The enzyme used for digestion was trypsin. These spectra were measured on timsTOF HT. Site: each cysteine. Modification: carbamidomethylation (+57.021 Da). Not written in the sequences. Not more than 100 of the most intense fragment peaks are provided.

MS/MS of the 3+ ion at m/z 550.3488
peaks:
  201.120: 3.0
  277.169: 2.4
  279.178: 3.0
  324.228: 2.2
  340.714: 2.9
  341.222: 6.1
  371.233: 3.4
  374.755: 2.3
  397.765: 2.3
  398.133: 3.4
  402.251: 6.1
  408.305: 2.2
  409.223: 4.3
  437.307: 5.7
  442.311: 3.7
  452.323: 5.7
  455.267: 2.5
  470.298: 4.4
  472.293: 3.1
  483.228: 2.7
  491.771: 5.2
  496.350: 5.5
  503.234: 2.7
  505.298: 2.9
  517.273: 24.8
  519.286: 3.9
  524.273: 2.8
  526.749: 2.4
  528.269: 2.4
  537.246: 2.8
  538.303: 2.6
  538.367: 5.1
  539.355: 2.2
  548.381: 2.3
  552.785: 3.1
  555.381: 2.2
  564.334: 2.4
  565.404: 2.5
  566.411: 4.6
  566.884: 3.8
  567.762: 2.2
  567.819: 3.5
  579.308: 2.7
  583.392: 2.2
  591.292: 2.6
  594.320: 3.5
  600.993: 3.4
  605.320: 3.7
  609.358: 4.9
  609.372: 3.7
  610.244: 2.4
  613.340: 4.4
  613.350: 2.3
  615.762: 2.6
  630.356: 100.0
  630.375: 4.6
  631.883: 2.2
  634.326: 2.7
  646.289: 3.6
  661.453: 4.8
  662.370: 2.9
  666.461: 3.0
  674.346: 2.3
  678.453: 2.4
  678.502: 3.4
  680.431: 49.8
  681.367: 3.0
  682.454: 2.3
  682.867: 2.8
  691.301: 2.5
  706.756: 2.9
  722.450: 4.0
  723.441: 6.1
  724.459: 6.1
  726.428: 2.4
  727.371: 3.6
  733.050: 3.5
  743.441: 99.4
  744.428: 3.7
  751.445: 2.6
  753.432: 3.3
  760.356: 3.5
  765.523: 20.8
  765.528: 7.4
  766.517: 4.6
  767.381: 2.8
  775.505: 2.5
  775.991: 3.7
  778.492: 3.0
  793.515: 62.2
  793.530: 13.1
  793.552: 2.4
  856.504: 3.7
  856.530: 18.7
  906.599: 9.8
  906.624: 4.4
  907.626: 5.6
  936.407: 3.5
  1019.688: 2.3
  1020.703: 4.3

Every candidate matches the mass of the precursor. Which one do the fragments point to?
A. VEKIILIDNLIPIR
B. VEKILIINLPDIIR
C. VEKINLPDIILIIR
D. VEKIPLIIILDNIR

Which one? D, VEKIPLIIILDNIR.

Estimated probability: 99%
What each peak is:
- y3, 402.251
- y4, 517.273
- y5, 630.356
- y6, 743.441
- y7, 856.530
- b4, 470.298
- b6, 680.431
- b7, 793.515
- b8, 906.599
- b9, 1019.688
- b10²⁺, 566.884
- y5-NH3, 613.340
- y6-NH3, 726.428
- b7-H2O, 775.505
- a2, 201.120
- a7, 765.523
- internal IPL, 324.228
- internal KIPL, 452.323